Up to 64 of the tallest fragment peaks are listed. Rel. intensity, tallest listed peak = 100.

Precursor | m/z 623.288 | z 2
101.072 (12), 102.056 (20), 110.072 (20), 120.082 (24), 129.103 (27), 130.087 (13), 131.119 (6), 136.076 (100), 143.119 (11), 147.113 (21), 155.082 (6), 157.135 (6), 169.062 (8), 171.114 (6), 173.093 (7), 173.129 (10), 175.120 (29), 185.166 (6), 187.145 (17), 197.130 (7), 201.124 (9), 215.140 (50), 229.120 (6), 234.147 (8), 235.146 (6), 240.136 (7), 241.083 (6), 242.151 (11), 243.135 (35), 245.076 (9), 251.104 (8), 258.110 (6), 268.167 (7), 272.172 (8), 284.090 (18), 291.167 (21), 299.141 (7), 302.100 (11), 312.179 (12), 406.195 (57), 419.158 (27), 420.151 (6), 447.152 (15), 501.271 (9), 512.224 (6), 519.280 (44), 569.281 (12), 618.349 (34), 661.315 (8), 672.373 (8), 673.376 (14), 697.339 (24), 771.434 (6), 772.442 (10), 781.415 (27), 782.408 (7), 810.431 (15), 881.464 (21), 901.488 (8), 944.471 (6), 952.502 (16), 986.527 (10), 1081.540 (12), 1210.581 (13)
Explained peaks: 136.076 -> Y immonium | 406.195 -> y4 | 519.280 -> y5 | 618.349 -> y6 | 781.415 -> y7 | 129.103 -> y1-H2O | 291.167 -> y3 | 147.113 -> y1 | 102.056 -> a1 | 284.090 -> b3-H2O | 447.152 -> b4-H2O | 130.087 -> y1-NH3 | 302.100 -> b3 | 501.271 -> y5-H2O | 201.124 -> LN(deam)-CO internal | 169.062 -> b2-H2O | 234.147 -> y2 | 229.120 -> LN(deam) internal | 944.471 -> y8
Interpretation: EGDYYVLN(deam)GSK (99%)
Mods: deamidation on N8 | Monoisotopic mass: 1244.5561 Da | Explained intensity: 45% | Bonds covered: 8 of 10 | Source protein: Short/branched chain specific acyl-CoA dehydrogenase, mitochondrial (ACADSB, P45954) | Location: 195-205 | Protein's organism: Homo sapiens | Order not shown by the fragments: E1-D3

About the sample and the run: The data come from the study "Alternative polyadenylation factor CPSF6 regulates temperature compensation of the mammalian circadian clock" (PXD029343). Species of origin: Homo sapiens. The sample: strain: U-2 OS; material: cells. Cleaved with trypsin. Note that the data were acquired on Q Exactive HF with HCD fragmentation.